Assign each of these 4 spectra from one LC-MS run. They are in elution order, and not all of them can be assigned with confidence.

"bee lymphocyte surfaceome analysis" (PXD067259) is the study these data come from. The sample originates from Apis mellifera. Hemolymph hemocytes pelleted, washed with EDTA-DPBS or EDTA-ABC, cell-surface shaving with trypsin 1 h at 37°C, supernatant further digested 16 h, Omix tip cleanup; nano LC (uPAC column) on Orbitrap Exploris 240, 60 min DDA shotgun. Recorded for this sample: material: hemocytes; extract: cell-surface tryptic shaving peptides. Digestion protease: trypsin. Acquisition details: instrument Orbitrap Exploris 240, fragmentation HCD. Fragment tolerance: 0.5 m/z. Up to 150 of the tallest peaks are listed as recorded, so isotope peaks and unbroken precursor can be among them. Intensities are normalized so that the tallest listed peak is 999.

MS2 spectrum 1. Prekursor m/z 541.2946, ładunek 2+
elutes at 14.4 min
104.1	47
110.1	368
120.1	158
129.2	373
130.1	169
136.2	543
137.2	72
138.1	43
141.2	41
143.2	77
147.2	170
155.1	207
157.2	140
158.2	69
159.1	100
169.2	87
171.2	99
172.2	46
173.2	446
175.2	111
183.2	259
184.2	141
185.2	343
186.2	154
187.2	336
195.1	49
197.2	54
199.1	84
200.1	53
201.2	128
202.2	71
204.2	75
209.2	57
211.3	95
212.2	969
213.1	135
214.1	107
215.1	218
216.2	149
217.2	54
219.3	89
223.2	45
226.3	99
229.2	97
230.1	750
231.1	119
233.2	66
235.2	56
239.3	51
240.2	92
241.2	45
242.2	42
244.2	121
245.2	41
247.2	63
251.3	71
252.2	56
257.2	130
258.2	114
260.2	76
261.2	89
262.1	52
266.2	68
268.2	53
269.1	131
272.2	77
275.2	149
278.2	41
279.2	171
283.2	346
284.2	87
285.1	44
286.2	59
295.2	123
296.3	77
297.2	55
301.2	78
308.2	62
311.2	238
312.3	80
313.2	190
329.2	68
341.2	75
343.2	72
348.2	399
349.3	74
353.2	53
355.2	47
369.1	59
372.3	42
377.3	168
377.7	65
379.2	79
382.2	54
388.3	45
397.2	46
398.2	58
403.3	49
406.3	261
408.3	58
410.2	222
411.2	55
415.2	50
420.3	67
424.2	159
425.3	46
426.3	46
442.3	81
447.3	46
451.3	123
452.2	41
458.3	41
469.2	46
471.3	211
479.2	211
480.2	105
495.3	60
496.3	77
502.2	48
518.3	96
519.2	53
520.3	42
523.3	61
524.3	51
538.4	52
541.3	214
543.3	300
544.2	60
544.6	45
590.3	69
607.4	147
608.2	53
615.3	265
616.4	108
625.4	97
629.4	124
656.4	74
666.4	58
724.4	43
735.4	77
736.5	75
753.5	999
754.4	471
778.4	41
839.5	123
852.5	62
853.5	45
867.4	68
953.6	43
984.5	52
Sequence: GATVPLHMQK
Estimated probability: 99%
Calculated monoisotopic mass: 1080.5750 Da
Protein: Hexamerin 70b (Hex70b, Q6J4Q1)
Ion assignments:
- Imm-M, 104.1
- Imm-H, 110.1
- b2 or y1-H2O, 129.2
- y1, 147.2
- b3-H2O, 212.2
- b3, 230.1
- y2-H2O, 257.2
- y2, 275.2
- a4, 301.2
- b4-H2O, 311.2
- b4, 329.2
- y6²⁺, 377.3
- y3, 406.3
- b5-H2O, 408.3
- y4, 543.3
- y4 M+1, 544.2
- y5, 656.4
- y6, 753.5
- y6 M+1, 754.4
- y7, 852.5
- y8, 953.6

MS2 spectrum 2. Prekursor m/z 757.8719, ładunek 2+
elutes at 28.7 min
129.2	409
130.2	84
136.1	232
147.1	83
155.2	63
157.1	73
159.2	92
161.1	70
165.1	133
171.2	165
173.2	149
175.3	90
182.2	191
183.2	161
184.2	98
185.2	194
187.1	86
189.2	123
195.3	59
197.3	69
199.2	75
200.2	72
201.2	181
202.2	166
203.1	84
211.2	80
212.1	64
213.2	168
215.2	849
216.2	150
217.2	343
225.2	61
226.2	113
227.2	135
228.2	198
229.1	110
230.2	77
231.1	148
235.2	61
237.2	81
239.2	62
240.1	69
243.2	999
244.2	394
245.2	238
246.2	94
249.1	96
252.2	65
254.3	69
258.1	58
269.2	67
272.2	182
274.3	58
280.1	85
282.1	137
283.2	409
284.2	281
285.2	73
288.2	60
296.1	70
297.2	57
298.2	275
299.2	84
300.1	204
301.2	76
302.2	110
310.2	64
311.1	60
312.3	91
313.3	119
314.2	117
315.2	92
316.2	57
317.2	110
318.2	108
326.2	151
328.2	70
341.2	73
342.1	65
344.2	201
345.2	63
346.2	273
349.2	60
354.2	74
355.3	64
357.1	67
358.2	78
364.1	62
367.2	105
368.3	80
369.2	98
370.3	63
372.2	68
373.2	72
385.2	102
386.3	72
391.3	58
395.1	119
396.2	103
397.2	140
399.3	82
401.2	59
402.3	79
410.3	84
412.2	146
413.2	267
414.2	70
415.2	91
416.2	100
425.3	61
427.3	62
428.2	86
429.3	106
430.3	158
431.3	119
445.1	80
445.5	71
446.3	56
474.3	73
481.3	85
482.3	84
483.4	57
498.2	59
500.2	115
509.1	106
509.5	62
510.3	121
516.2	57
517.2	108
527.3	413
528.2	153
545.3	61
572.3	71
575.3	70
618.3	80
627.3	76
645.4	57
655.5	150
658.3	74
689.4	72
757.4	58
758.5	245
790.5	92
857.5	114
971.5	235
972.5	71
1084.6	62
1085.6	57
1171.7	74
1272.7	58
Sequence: IETSLNSDKPFTY
Estimated probability: 99%
Calculated monoisotopic mass: 1513.7300 Da
Protein: Hexamerin 70a (Hex70a, A0A8U0WQF3)
Ion assignments:
- Imm-Y, 136.1
- y1, 182.2
- a2, 215.2
- b2-H2O, 225.2
- b2, 243.2
- y2, 283.2
- b3-H2O, 326.2
- b3, 344.2
- b4-H2O or y3-NH3, 413.2
- y7²⁺, 429.3
- y3, 430.3
- b4, 431.3
- y4, 527.3
- y4 M+1, 528.2
- y5, 655.5
- b6, 658.3
- y7, 857.5
- y8, 971.5
- y8 M+1, 972.5
- y9, 1084.6
- b10, 1085.6
- y10, 1171.7
- y11, 1272.7

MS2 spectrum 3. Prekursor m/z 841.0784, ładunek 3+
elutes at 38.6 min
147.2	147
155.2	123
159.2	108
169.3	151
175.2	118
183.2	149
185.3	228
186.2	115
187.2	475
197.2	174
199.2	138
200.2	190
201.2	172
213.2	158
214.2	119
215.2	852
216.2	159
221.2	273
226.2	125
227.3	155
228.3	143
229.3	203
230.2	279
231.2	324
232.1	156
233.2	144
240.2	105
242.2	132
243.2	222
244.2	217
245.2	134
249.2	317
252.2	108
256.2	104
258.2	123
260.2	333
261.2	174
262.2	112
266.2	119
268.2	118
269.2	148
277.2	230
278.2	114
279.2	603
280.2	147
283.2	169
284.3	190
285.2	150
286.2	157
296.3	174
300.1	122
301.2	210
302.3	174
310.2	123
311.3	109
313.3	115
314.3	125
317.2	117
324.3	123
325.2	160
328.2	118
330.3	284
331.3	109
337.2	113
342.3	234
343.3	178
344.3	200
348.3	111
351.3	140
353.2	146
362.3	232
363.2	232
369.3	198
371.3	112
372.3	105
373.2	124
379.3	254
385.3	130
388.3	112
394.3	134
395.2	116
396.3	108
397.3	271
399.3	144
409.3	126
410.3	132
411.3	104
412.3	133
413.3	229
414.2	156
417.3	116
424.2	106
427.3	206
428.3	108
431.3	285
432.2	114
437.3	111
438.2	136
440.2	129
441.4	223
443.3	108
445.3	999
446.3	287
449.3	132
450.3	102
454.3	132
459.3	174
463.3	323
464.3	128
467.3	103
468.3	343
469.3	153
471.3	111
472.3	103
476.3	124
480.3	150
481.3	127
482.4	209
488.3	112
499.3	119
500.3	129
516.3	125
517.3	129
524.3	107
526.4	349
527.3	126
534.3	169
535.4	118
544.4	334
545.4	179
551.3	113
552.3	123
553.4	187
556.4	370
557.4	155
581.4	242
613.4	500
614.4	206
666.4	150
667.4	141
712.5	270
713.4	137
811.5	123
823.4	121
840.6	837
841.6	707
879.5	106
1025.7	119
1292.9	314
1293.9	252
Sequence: LPTGASSFSDAMKMGTEIYHHLK
Estimated probability: 55%
Lower-ranked matches: none of these (prob. 45%)
Ion assignments:
- y1, 147.2
- y2, 260.2
- b4, 369.3
- y3, 397.3
- b5, 440.2
- y4, 534.3

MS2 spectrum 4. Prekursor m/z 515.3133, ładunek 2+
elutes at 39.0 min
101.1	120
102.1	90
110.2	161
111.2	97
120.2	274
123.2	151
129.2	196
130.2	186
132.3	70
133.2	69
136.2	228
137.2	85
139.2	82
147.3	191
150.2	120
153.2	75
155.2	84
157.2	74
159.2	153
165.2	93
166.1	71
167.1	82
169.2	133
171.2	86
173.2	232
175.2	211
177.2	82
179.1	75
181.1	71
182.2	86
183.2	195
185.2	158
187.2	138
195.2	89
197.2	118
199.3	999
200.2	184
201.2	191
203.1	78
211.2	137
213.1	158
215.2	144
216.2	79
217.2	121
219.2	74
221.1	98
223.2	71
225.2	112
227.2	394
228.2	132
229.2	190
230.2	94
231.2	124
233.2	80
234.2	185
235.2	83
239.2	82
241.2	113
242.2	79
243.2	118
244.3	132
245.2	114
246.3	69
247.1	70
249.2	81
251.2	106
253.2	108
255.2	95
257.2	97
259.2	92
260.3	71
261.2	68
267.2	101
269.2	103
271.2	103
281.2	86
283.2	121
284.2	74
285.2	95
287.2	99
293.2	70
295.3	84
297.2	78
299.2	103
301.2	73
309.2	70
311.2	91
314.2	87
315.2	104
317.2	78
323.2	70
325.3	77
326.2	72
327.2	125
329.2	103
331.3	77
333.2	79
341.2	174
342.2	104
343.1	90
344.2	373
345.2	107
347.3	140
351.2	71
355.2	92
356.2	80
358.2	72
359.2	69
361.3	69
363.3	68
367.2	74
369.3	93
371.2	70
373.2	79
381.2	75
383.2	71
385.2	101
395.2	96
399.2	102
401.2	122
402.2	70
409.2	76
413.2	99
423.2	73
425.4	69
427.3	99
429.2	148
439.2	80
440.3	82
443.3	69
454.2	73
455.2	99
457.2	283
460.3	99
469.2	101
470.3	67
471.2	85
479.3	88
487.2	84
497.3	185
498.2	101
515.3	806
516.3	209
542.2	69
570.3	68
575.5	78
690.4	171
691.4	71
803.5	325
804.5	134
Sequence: IIIDDLLSK
Estimated probability: 99%
Calculated monoisotopic mass: 1028.6118 Da
Protein: Nuclear pore complex protein Nup160 homolog (LOC725332, A0A7M7MMG7)
Ion assignments:
- y1, 147.3
- a2, 199.3
- y2-NH3, 217.2
- b2, 227.2
- y2, 234.2
- y3, 347.3
- y4, 460.3
- b5, 570.3
- y5, 575.5
- y6, 690.4
- y6 M+1, 691.4
- y7, 803.5
- y7 M+1, 804.5